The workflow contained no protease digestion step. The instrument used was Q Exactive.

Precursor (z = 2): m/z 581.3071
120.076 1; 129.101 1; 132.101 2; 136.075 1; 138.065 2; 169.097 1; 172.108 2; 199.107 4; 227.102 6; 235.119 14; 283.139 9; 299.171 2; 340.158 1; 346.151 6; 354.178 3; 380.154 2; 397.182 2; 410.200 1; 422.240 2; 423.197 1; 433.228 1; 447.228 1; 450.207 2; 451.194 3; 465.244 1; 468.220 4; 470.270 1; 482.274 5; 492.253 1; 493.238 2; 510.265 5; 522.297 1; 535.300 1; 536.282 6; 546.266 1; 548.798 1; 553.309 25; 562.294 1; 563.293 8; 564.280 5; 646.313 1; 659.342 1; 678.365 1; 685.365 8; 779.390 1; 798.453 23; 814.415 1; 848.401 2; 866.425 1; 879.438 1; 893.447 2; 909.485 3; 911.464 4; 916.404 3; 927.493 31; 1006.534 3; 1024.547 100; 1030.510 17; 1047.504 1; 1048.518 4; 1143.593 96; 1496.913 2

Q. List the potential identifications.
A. HPEIYRSFL (confident)

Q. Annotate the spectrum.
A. y1 = 132.101, y4 = 522.297, y5 = 685.365, y6 = 798.453, y7 = 927.493, y8 = 1024.547, b2 = 235.119, b8 = 1030.510, y7-H2O = 909.485, y8-H2O = 1006.534, b3-H2O = 346.151, b6-NH3 = 779.390, int PE-CO = 199.107, int PE = 227.102, int EIYR = 562.294, imm. Y = 136.075

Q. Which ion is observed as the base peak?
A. The ion observed at m/z 1024.547 is y8. It represents the last 8 residues (PEIYRSFL), charge 1+.

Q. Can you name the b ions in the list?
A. b2 and b8.

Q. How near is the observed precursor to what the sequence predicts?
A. The calculated m/z equals 581.3062; accordingly, the error equals +1.6 ppm.

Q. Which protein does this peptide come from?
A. Paired amphipathic helix protein Sin3b (SIN3B, O75182), residues 179 to 187.